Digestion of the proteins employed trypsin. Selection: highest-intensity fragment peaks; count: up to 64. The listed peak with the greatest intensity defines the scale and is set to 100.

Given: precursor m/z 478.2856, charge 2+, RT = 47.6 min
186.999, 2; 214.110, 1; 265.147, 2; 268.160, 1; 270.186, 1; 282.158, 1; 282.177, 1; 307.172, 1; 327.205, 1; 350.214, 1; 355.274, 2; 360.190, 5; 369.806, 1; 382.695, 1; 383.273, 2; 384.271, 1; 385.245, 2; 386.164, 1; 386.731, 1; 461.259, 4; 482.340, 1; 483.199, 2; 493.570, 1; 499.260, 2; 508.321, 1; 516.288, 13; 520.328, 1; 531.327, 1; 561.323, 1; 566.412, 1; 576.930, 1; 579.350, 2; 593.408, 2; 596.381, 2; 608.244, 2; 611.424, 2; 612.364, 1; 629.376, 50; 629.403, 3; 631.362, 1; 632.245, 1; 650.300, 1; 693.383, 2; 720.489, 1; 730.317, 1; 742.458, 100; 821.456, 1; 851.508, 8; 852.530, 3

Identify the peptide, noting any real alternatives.
1. NVILRPLM (95%)

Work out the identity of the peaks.
mz,ion
327.205,b3
360.190,y3
383.273,int. ILR
482.340,int. VILR
499.260,y4-NH3
516.288,y4
579.350,b5-NH3
596.381,b5
612.364,y5-NH3
629.376,y5
742.458,y6

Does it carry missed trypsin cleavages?
No.

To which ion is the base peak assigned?
m/z 742.458 corresponds to y6, i.e. the last 6 residues (ILRPLM), charge 1+.